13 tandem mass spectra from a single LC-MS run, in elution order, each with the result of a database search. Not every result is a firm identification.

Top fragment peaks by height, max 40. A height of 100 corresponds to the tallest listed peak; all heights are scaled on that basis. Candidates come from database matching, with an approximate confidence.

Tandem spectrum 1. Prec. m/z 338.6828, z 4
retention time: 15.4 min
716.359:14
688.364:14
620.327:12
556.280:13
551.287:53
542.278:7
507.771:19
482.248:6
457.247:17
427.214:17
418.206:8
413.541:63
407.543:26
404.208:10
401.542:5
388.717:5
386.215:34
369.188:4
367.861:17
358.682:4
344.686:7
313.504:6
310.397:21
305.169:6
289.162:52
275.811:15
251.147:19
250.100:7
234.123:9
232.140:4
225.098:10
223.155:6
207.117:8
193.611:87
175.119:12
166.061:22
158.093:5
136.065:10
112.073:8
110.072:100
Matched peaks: y1 +R at 175.119, y2 +G at 232.140, y3 +G at 289.162, y4 +P at 386.215, y4++ at 193.611, y6 +PH at 620.327, y7++ +R at 388.717, y8++ +H at 457.247, y8+++ at 305.169, y9++ +T at 507.771, y10++ +S at 551.287, y10+++ at 367.861, y1-NH3 at 158.093, y4-NH3 at 369.188, y10-H2O++ at 542.278, a2 at 223.155, internal HS at 225.098, internal STHR at 482.248, imm H at 110.072
First choice: IHSTHRPHPGGR
Posterior probability: 99%
Molecular formula: C57H90N24O15; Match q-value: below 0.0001; Species: Gallus gallus; Neutral mass: 1350.702 Da

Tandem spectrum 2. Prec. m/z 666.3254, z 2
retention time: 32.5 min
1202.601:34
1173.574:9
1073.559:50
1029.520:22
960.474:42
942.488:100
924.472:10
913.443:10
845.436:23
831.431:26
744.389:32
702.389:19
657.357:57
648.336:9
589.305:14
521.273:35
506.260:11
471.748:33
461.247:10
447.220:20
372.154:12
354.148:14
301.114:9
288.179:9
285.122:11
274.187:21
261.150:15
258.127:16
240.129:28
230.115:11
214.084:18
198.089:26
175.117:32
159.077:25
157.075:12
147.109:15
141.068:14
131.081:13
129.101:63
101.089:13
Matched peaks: y4 at 447.220, y6 +PI at 657.357, y7 +S at 744.389, y8 +T at 845.436, y9 +P at 942.488, y9++ at 471.748, y10 +S at 1029.520, y12 +GS at 1173.574, b2 +AS at 159.077, y1-H2O at 129.101, y9-H2O at 924.472, y10-H2O++ at 506.260, b2-H2O at 141.068, b3-H2O at 198.089, b4-H2O at 285.122, b5-H2O at 372.154, a2 at 131.081, internal NAD at 301.114
First choice: ASGSSPTSPINADK
Posterior probability: 99%
Molecular formula: C54H90N16O23; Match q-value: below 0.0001; Neutral mass: 1330.636 Da

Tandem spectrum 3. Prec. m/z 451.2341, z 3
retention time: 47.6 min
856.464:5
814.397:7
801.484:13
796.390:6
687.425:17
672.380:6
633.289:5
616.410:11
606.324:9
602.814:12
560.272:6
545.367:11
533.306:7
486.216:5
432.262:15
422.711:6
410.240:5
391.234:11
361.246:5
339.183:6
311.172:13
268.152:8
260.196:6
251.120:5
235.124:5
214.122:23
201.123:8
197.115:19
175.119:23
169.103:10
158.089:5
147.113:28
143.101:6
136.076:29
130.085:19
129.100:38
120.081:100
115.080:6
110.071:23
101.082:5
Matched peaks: y1 +K at 147.113, y3 +PF at 391.234, y6 +AGS at 606.324, y8 +HI at 856.464, y12++ at 602.814, b6 at 633.289, y1-NH3 at 130.085, imm H at 110.071, imm F at 120.081
First choice: FGGPHHIAGSPFK
Posterior probability: 99%
Molecular formula: C64H90N18O15; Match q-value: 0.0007; Species: Gallus gallus; Neutral mass: 1350.680 Da

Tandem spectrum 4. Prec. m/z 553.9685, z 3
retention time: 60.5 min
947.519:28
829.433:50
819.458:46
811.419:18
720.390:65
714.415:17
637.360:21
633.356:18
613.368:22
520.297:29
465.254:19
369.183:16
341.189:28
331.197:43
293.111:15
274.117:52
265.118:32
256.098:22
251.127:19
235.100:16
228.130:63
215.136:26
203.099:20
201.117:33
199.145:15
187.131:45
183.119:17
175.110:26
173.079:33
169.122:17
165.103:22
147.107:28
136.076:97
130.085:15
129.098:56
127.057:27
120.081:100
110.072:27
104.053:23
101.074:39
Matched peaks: y3 +PSK at 331.197, y6 +SSK at 633.356, y7 +S at 720.390, y8 +V at 819.458, y9 +Q at 947.519, y12++ +LNV at 637.360, y1-NH3 at 130.085, y9-H2O++ at 465.254
First choice: GDTLLNVQVSSSKPSK
Posterior probability: 90%
Molecular formula: C70H122N20O26; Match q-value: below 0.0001; Species: Gallus gallus; Neutral mass: 1658.884 Da

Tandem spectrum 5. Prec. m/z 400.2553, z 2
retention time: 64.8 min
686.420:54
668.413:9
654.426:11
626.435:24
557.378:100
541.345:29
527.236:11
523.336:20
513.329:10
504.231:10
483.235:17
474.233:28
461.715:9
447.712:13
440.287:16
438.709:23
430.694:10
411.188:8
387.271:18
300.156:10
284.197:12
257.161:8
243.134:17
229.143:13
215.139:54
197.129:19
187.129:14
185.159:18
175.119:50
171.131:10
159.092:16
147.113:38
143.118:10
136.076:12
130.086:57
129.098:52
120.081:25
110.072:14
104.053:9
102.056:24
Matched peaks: y1 +R at 175.119, y3 +LV at 387.271, y5 +GI at 557.378, y6 +E at 686.420, b2 +LE at 243.134, b3 +G at 300.156, y2-NH3 at 257.161, y6-H2O at 668.413, a2 at 215.139, internal GIL at 284.197, imm E at 102.056
First choice: LEGILVR
Posterior probability: 99%
Molecular formula: C36H66N10O10; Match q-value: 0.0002; Neutral mass: 798.496 Da

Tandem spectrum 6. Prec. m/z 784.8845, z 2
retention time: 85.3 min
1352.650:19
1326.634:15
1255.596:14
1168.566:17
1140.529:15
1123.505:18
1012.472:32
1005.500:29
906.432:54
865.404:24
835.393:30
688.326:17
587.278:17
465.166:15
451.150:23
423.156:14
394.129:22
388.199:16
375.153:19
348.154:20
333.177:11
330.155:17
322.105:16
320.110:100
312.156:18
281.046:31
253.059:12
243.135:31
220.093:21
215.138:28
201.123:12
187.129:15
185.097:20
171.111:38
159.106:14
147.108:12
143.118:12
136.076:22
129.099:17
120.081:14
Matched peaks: y8 at 865.404, y9 +F at 1012.472, y10 +Q at 1140.529, y12 +SV at 1326.634, b2 +IE at 243.135, b8 at 906.432, y10-NH3 at 1123.505, b3-H2O at 312.156, a2 at 215.138, imm F at 120.081
First choice: IESVQFSDQFSGPK
Posterior probability: 90%
Molecular formula: C70H105N17O24; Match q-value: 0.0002; Species: Gallus gallus; Neutral mass: 1567.754 Da
Likely co-fragmented peptide: ITPSYVAFTPEGER (2+), giving y5 at 587.278, y6 at 688.326, y7 at 835.393, y9 at 1005.500, y10 at 1168.566, y11 at 1255.596, y12 at 1352.650

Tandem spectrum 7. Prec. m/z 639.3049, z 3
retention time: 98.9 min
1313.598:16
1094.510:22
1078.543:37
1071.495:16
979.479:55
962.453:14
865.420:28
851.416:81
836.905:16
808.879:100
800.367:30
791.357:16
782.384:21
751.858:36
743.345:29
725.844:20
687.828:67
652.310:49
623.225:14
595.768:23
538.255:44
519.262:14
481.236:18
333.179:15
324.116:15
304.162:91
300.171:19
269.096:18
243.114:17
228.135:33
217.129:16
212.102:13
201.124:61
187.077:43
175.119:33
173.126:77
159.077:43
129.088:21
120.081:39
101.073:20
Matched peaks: y1 +R at 175.119, y2 +E at 304.162, y8++ at 538.255, y9++ +D at 595.768, y10++ +L at 652.310, y11++ +A at 687.828, y12++ +Q at 751.858, y13++ +N at 808.879, y14++ +L at 865.420, y12-NH3++ at 743.345, y13-NH3++ at 800.367, a2 at 159.077, internal LN at 228.135
First choice: DALNQALDEELERDER
Posterior probability: 99%
Molecular formula: C77H126N24O33; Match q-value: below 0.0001; Species: Gallus gallus; Neutral mass: 1914.893 Da

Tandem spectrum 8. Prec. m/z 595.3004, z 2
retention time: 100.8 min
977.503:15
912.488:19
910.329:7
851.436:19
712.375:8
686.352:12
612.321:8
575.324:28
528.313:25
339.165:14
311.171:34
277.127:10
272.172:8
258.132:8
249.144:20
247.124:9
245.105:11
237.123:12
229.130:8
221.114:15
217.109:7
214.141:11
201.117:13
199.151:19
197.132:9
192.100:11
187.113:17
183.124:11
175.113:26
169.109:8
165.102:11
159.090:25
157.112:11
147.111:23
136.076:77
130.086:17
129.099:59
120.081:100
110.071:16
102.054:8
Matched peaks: y1 +K at 147.111, y5 at 575.324, y7 +FE at 851.436, b4 at 339.165, y1-NH3 at 130.086, y6-H2O at 686.352, a4 at 311.171, imm E at 102.054, imm F at 120.081
First choice: [-17.0265]-QAGVFEPTMVK
Posterior probability: 90%
Molecular formula: C54H84N12O16S; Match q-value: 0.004; Species: Gallus gallus; Neutral mass: 1188.586 Da

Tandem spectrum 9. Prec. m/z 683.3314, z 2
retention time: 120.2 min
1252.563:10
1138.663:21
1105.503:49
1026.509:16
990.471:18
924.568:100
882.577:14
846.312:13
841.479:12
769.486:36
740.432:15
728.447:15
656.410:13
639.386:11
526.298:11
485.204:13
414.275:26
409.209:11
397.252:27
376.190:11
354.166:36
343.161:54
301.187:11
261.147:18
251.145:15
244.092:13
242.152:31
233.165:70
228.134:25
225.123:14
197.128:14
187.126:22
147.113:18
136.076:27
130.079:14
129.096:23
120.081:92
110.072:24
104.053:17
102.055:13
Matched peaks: y1 +K at 147.113, y3 +HL at 397.252, y4 +E at 526.298, y5 +L at 639.386, y6 +T at 740.432, y7 +T at 841.479, y8 +C[+45.9877] at 990.471, y9 +D at 1105.503, y10 +F at 1252.563, b3 +LFD at 376.190, a2 at 233.165, imm E at 102.055, imm H at 110.072, imm F at 120.081
First choice: LFDC[+45.9877]TTLEHLK
Posterior probability: 99%
Molecular formula: C60H96N14O18S2; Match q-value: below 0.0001; Species: Gallus gallus; Neutral mass: 1364.648 Da

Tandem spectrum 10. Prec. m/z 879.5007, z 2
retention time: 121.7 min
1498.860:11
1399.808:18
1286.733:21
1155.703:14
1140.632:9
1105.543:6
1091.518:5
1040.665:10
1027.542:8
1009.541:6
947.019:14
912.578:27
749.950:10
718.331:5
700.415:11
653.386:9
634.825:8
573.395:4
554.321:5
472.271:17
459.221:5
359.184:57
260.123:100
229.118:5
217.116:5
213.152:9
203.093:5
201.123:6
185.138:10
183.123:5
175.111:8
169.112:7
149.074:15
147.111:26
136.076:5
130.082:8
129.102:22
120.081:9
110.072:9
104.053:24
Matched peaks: y1 +K at 147.111, y5 at 573.395, y8 +PEL at 912.578, y9 +K at 1040.665, y10 +D at 1155.703, y11 +M at 1286.733, y12 +L at 1399.808, y12++ at 700.415, y13++ +V at 749.950, b6 at 718.331, y1-H2O at 129.102, b11-H2O++ at 634.825, internal PELTL at 554.321, internal PELTLV at 653.386, imm M at 104.053
First choice: MQVLMDKPELTLVLK
Posterior probability: 99%
Molecular formula: C79H140N18O22S2; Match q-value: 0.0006; Species: Gallus gallus; Neutral mass: 1756.987 Da

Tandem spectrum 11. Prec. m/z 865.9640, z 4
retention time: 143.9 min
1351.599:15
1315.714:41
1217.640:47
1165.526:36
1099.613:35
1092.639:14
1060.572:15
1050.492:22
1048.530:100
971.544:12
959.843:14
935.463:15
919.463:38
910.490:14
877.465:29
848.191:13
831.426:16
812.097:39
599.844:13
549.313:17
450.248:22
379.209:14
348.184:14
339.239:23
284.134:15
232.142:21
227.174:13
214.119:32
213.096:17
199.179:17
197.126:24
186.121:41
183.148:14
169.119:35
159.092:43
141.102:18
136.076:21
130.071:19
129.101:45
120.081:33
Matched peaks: y8 at 971.544, y10 +GA at 1099.613, y11++ +V at 599.844, y20++ at 1048.530, y23++ +PLK at 1217.640, y23+++ at 812.097, y25++ +PV at 1315.714, y25+++ at 877.465, y26+++ +V at 910.490, b8 at 831.426, y1-H2O at 129.101, a2 at 141.102, internal PLK at 339.239, imm F at 120.081
First choice: APDTSLFVPVPLKPVEGAAEEDVGAELTRPLDK
Posterior probability: 60%
Also possible: another sequence or form, 40%
Neutral mass: 3459.827 Da

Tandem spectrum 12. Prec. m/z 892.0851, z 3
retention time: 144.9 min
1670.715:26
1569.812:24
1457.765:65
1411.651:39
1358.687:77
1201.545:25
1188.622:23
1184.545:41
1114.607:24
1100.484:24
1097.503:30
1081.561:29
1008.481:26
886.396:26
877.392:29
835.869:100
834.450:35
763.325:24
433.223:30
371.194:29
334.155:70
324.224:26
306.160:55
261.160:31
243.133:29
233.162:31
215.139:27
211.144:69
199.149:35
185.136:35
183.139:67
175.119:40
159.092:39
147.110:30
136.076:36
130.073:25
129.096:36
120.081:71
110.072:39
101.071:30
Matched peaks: y1 +R at 175.119, y7 at 763.325, y10 +SHI at 1100.484, y11 +T at 1201.545, y15 at 1670.715, y15++ at 835.869, y16++ +T at 886.396, b2 +WF at 334.155, b3 +V at 433.223, y16-H2O++ at 877.392, a2 at 306.160, imm H at 110.072, imm F at 120.081, imm W at 159.092
First choice: WFVVLEETPWDATSHIDSADAER
Posterior probability: 90%
Molecular formula: C120H172N30O40; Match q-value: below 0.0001; Species: Gallus gallus; Neutral mass: 2673.233 Da

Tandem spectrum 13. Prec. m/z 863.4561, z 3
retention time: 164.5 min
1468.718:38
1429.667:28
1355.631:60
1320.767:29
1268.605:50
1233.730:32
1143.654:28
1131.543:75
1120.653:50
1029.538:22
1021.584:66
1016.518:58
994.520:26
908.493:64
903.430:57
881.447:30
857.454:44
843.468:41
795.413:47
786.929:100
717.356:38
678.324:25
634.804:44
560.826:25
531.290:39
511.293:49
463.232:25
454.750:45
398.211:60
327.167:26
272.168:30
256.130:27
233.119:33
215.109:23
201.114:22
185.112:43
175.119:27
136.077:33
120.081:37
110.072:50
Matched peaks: y1 +R at 175.119, y4 +ELN at 531.290, y6 +AD at 717.356, y7 +W at 903.430, y8 +L at 1016.518, y9 +D at 1131.543, y10 +H at 1268.605, y10++ at 634.804, y11 +S at 1355.631, y11++ at 678.324, y12 +L at 1468.718, b8 at 795.413, b8++ at 398.211, b9 +L at 908.493, b9++ at 454.750, b10 +L at 1021.584, b10++ at 511.293, b11 +V at 1120.653, b11++ at 560.826, b12 +L at 1233.730, b13 +S at 1320.767, b15++ +HD at 786.929, b16++ +L at 843.468, b19++ +WAD at 1029.538, prec-H2O+++ at 857.454, imm H at 110.072
First choice: RAPGVENALLVLSHDLWADELNR
Posterior probability: 99%
Molecular formula: C114H182N34O35; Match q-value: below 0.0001; Species: Gallus gallus; Neutral mass: 2587.346 Da

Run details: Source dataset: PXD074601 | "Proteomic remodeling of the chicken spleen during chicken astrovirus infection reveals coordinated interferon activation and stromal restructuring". organism=Gallus gallus. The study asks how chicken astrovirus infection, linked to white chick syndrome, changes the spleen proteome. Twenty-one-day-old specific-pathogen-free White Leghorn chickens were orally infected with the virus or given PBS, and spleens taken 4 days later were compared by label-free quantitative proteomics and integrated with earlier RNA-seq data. Protein digestion was performed with trypsin. The instrument in this experiment was Q Exactive.